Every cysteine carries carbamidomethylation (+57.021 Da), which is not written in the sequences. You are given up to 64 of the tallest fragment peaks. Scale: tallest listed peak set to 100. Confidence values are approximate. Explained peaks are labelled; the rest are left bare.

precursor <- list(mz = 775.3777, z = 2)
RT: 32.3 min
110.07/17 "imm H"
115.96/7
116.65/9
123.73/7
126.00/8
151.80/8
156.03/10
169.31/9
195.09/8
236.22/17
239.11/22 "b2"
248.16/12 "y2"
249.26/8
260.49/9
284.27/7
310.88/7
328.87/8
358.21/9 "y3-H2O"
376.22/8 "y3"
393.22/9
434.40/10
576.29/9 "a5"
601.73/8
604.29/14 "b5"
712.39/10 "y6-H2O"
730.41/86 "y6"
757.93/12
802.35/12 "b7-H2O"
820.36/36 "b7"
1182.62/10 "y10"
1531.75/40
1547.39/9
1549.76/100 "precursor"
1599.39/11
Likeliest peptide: HTEHVTDPKEQTK
P(correct): 0.90
Alternatives: none in contention
Modifications: none
Elemental formula: C65H104N20O24
Calculated monoisotopic mass: 1548.7532 Da
Precursor mass error: -8.0 ppm
Share of listed intensity explained: 61%
Bond coverage: 6 of 12

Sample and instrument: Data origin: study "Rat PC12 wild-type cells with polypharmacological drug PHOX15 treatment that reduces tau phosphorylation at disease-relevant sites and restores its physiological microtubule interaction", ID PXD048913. The sample was prepared from Rattus norvegicus. Protein digestion was performed with trypsin. Instrument for these spectra: Q Exactive.